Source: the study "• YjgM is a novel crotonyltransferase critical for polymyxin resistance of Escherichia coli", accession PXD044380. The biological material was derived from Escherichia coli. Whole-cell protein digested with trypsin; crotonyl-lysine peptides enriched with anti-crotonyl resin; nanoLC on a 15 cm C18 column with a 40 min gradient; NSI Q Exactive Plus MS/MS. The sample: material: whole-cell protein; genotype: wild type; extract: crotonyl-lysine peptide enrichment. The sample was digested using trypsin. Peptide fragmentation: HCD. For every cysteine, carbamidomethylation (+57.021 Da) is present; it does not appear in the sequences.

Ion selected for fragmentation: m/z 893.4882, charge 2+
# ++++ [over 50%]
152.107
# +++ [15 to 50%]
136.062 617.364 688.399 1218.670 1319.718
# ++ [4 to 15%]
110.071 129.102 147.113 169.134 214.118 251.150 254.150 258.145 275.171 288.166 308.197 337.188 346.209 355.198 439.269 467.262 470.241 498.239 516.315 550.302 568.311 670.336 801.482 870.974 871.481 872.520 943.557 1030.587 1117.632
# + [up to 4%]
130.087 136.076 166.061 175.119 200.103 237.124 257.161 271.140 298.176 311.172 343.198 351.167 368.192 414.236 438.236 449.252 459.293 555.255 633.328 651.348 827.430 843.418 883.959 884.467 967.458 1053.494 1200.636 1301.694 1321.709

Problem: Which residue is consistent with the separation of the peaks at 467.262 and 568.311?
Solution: The gap amounts to 101.049; the matching residue is threonine (T) at residue mass 101.048.

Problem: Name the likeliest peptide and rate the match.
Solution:
#1 GGVGK[Crotonyl]TTSSAAIATGLAQK: 0.99

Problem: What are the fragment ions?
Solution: 147.113 = y(1), 275.171 = y(2), 346.209 = y(3), 459.293 = y(4), 516.315 = y(5), 617.364 = y(6), 688.399 = y(7), 801.482 = y(8), 872.520 = y(9), 943.557 = y(10), 1030.587 = y(11), 1117.632 = y(12), 1218.670 = y(13), 1319.718 = y(14), 214.118 = b(3), 271.140 = b(4), 467.262 = b(5), 568.311 = b(6), 843.418 = b(9), 129.102 = y(1)-H2O, 130.087 = y(1)-NH3, 257.161 = y(2)-H2O, 258.145 = y(2)-NH3, 449.252 = b(5)-H2O, 550.302 = b(6)-H2O, 651.348 = b(7)-H2O, 439.269 = a(5), 200.103 = internal-AQ, 254.150 = internal-GK[Crotonyl], 298.176 = internal-K[Crotonyl]T, 337.188 = internal-GK[Crotonyl]T-H2O, 343.198 = internal-SAAI, 355.198 = internal-GK[Crotonyl]T